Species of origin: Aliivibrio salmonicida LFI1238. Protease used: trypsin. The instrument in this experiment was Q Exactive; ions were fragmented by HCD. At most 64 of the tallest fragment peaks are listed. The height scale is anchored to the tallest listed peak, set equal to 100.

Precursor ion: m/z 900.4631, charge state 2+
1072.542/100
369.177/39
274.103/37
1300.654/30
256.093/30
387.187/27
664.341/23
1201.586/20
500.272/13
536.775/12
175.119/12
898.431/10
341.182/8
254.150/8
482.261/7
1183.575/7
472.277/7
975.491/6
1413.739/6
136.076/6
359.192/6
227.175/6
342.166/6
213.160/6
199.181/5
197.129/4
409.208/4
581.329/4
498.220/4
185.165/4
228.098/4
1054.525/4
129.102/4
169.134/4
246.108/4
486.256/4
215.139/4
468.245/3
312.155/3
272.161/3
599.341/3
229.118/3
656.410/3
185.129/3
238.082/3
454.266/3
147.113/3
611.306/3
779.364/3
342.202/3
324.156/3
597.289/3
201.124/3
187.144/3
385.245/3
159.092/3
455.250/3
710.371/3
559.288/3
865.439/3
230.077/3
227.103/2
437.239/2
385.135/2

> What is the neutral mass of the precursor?
1798.912 Da, the result of (m/z minus 1.00728) times 2.

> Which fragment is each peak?
y9 1072.542, b4-H2O 369.177, b3 274.103, y11 1300.654, b3-H2O 256.093, b4 387.187, y5 664.341, y10 1201.586, b5 500.272, y9(2+) 536.775, y1 175.119, int GTL-H2O 254.150, b5-H2O 482.261, y10-H2O 1183.575, a5 472.277, y8 975.491, y12 1413.739, a4 359.192, int LI 227.175, int IV 213.160, int LI-CO 199.181, int PV 197.129, int PPVD 409.208, b6-H2O 581.329, int IV-CO 185.165, y9-H2O 1054.525, int PV-CO 169.134, a3 246.108, int TL 215.139, int PVD 312.155, int GTL 272.161, b6 599.341, int VE 229.118, y6 779.364, int IVE 342.202, int EPP 324.156, int VE-CO 201.124, int TL-CO 187.144, int GTLI 385.245, b7-H2O 710.371, int EP 227.103

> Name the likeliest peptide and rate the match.
DGTLIVEPPVDFQVDR
ID confidence: 99%

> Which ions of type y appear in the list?
y1, y5, y6, y8, y9, y10, y11 and y12.

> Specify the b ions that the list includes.
b3, b4, b5 and b6.

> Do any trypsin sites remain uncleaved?
Missed sites: 0.

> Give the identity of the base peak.
The ion observed at m/z 1072.542 is y9. It represents the last 9 residues (PPVDFQVDR), charge 1+.